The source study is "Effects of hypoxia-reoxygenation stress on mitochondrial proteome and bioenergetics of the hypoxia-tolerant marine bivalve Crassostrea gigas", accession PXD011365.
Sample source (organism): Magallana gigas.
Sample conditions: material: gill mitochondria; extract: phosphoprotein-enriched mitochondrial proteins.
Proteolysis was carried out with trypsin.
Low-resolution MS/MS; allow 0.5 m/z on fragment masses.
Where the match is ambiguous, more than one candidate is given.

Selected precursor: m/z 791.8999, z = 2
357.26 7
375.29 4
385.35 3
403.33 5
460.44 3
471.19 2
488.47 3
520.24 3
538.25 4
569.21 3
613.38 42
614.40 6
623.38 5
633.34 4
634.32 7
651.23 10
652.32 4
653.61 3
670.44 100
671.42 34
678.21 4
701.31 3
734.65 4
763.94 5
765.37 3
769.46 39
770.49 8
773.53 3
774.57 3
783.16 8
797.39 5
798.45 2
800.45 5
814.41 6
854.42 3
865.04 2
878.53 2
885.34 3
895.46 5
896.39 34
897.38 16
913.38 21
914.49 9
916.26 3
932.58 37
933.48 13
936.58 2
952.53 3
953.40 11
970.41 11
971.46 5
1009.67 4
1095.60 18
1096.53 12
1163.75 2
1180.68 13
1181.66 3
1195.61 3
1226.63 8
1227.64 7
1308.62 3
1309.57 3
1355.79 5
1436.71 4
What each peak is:
670.44,y6
613.38,y5
769.46,y7
932.58,y8
896.39,b7-17
671.42,y6+i
913.38,b7
1095.60,y9
897.38,b7-17+i
933.48,y8+i
1180.68,b10
1096.53,y9+i
953.40,b8-17
970.41,b8
651.23,b5
914.49,b7+i
770.49,y7+i
783.16,parent-18(2+)
1226.63,y10
357.26,b3
634.32,b5-17
1227.64,y10+i
614.40,y5+i
814.41,b6
797.39,b6-17
1355.79,y11
403.33,y3
895.46,b7-18
623.38,a5
971.46,b8+i
633.34,b5-18
652.32,b5+i
1436.71,b12
1308.62,b11
952.53,b8-18
1181.66,b10+i
1309.57,b11+i
471.19,b4-17
798.45,b6-17+i
Candidate: LNEMYYVGPIQQK (firm, 99%)
Modified residues: none
Formula: C72H111N17O21S
Calculated mass: 1581.7861 Da
Precursor mass error: -0.5 ppm
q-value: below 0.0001
Precursor neutral mass: 1581.785 Da